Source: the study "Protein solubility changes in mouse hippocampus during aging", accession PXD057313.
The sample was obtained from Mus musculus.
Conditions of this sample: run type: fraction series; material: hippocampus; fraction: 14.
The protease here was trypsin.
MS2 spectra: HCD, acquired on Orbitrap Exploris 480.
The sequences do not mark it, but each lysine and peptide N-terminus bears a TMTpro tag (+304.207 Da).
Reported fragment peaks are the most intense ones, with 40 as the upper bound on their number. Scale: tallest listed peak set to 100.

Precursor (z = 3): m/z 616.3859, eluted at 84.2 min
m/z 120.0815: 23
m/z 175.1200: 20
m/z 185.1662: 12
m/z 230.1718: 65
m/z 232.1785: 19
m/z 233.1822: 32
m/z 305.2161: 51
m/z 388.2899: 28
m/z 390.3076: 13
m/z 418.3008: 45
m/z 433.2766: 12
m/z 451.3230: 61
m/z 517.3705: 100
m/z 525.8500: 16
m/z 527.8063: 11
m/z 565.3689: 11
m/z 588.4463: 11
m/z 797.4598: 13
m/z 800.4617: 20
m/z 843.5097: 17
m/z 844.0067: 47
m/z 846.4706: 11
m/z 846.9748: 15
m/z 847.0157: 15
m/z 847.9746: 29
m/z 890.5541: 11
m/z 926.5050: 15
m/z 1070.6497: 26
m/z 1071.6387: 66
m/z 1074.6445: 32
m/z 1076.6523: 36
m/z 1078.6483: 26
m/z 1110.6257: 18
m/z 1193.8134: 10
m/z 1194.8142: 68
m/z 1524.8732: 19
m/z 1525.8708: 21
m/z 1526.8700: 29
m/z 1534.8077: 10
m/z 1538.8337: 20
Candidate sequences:
1. KALETMNK, probability 90%
PTMs: only the fixed ones | Formula: C63[13C]21H146N14[15N]6O22S | Monoisotopic mass: 1846.1168 Da | Error: +10.3 ppm | Matched intensity: 17% | From protein: Myelin expression factor 2 (Myef2, Q8C854) | Location: 147-154 | Measured neutral mass: 1846.136 Da
Fragment matches: 305.2161 intact tag | 451.3230 y1 | 525.8500 b4++ | 565.3689 y2 | 797.4598 y4 | 926.5050 y5 | 1110.6257 y7